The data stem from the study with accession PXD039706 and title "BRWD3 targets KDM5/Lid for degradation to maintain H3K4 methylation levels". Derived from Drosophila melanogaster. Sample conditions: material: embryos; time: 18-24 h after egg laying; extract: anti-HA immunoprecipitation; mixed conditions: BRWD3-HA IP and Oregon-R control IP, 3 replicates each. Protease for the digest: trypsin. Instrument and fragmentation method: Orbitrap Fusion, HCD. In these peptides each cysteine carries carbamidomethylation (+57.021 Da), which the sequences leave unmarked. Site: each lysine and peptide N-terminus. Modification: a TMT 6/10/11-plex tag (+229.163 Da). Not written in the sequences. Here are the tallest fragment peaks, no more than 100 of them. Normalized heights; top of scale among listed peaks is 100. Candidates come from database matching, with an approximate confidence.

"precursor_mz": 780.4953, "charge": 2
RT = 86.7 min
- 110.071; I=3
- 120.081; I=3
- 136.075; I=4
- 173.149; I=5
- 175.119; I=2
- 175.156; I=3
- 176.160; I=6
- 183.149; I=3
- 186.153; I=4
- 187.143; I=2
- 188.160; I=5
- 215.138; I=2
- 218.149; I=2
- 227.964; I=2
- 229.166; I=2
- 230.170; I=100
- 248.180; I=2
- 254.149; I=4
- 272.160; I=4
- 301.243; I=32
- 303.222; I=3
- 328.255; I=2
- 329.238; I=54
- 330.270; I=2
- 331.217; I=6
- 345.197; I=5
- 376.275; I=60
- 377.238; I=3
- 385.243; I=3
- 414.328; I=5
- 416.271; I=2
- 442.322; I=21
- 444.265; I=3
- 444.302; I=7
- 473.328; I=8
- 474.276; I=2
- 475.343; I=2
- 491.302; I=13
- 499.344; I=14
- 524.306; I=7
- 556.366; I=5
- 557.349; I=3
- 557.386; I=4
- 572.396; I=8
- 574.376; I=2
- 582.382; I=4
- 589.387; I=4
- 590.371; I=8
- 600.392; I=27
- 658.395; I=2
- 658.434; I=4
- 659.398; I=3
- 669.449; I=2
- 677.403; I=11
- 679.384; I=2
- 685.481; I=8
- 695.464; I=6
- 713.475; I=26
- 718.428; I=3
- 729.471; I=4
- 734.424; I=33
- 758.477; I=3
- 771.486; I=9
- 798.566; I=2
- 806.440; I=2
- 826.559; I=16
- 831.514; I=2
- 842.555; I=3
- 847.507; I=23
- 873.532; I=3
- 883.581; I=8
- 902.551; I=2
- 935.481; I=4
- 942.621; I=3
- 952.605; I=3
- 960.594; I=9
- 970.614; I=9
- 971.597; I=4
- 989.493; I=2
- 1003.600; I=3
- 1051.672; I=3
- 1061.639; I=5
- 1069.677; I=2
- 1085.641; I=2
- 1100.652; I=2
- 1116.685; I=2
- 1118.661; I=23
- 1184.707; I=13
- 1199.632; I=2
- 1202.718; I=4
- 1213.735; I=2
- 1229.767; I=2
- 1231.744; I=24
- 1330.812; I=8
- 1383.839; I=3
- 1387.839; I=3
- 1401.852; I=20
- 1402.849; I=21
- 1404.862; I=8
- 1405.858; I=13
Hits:
1. VIGTLLGSVDK (almost certain)
Mods: only the fixed ones | Chemical formula: C65[13C]8H128N14[15N]2O20 | Calculated mass: 1558.9700 Da | Precursor mass error: +3.9 ppm | Intensity explained: 71% | Backbone bonds with an ion: 10 of 10 | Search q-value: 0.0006 | Protein match: Eukaryotic translation initiation factor 3 subunit F-1 (eIF3f1, Q9VN50) | Position in protein: 32-42 | Observed mass: 1558.976 Da | Order taken from the database: none
Assignments: 230.170 [cleaved tag] | 376.275 [y(1)] | 329.238 [b(1)] | 734.424 [y(5)] | 301.243 [a(1)] | 600.392 [b(4)] | 713.475 [b(5)] | 1231.744 [y(10)] | 847.507 [y(6)] | 1118.661 [y(9)] | 442.322 [b(2)] | 826.559 [b(6)] | 499.344 [b(3)] | 491.302 [y(2)] | 1184.707 [b(10)] | 677.403 [y(4)] | 771.486 [p-H2O^2+] | 970.614 [b(8)] | 960.594 [y(7)] | 685.481 [a(5)] | 883.581 [b(7)] | 572.396 [a(4)] | 590.371 [y(3)] | 695.464 [b(5)-H2O] | 1061.639 [y(8)] | 414.328 [a(2)] | 254.149 [int(IGT-H2O)] | 272.160 [int(IGT)] | 582.382 [b(4)-H2O] | 385.243 [int(IGTL)] | 952.605 [b(8)-H2O] | 659.398 [y(4)-H2O] | 942.621 [a(8)] | 1051.672 [b(9)-H2O] | 1213.735 [y(10)-H2O] | 215.138 [int(TL)] | 798.566 [a(6)] | 1069.677 [b(9)] | 1100.652 [y(9)-H2O] | 187.143 [int(TL-CO)] | 474.276 [y(2)-NH3]